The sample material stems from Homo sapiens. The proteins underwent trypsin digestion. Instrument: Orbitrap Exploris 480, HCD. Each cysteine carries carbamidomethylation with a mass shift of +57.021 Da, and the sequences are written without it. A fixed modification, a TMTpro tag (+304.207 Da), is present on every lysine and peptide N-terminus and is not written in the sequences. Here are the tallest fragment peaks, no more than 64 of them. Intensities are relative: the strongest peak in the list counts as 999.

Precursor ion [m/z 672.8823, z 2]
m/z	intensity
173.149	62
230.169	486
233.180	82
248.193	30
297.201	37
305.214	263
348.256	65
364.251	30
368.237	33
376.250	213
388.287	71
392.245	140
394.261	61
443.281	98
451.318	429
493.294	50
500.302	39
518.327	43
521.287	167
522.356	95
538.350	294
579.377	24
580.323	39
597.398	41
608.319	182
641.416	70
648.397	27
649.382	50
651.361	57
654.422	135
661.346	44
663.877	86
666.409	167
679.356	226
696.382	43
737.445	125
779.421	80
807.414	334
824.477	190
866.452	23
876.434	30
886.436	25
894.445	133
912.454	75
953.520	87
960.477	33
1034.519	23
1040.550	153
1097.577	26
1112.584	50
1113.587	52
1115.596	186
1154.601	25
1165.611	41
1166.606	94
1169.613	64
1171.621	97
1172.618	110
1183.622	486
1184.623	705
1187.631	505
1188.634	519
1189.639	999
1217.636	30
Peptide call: SESAQSK (very strong)
Molecular formula: C44[13C]14H99N11[15N]4O20
Calculated mass: 1343.7542 Da
Precursor mass error: -3.1 ppm
Explained intensity: 35%
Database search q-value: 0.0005
Neutral mass: 1343.750 Da
Peak labels:
173.149	62	?
230.169	486	?
233.180	82	?
248.193	30	?
297.201	37	?
305.214	263	tag ion
348.256	65	?
364.251	30	a1+
368.237	33	?
376.250	213	?
388.287	71	?
392.245	140	b1+
394.261	61	?
443.281	98	?
451.318	429	y1+
493.294	50	a2+
500.302	39	?
518.327	43	?
521.287	167	b2+
522.356	95	?
538.350	294	y2+
579.377	24	?
580.323	39	a3+
597.398	41	?
608.319	182	b3+
641.416	70	?
648.397	27	y3-H2O+
649.382	50	y3-NH3+
651.361	57	a4+
654.422	135	?
661.346	44	b4-H2O+
663.877	86	parent-H2O++
666.409	167	y3+
679.356	226	b4+
696.382	43	?
737.445	125	y4+
779.421	80	a5+
807.414	334	b5+
824.477	190	y5+
866.452	23	a6+
876.434	30	b6-H2O+
886.436	25	?
894.445	133	b6+
912.454	75	?
953.520	87	y6+
960.477	33	?
1034.519	23	?
1040.550	153	?
1097.577	26	?
1112.584	50	?
1113.587	52	?
1115.596	186	?
1154.601	25	?
1165.611	41	?
1166.606	94	?
1169.613	64	?
1171.621	97	?
1172.618	110	?
1183.622	486	?
1184.623	705	?
1187.631	505	?
1188.634	519	?
1189.639	999	?
1217.636	30	?